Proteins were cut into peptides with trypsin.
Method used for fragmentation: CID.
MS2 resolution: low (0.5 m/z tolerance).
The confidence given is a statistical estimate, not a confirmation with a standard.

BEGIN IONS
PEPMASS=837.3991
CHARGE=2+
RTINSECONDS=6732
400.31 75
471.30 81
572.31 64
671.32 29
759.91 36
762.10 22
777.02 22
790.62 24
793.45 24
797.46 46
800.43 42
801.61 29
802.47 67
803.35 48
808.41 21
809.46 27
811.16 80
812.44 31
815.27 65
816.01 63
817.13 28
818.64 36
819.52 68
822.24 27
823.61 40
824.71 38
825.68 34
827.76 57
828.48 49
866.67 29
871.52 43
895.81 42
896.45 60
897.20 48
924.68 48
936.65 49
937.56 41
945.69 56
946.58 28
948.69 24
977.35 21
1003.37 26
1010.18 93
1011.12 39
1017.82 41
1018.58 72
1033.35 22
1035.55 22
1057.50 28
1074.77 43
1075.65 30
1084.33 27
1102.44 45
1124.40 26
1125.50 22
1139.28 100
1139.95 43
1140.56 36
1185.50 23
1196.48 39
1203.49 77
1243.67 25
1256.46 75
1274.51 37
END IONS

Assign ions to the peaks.
- 400.31: y3 +PQR
- 471.30: y4 +A
- 572.31: y5 +T
- 671.32: y6 +V
- 800.43: y7 +E
- 871.52: y8 +A
- 1057.50: y9 +W
- 1003.37: b8
- 1102.44: b9 +V
- 1203.49: b10 +T
- 1274.51: b11 +A
- 1185.50: b10-H2O
- 828.48: p-H2O++

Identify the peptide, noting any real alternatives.
EAWETWAEVTAPQR
Match probability: 0.99
Not ruled out: n/a

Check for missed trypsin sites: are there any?
Count: 0.

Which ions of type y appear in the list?
y3, y4, y5, y6, y7, y8 and y9.

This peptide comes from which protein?
aldehyde dehydrogenase (NAD(+)) (A0A8W8HYG4), residues 96 to 109.

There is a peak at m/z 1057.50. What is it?
Ion: y9. m/z: 1057.50. Corresponds to the last 9 residues (WAEVTAPQR), charge 1+.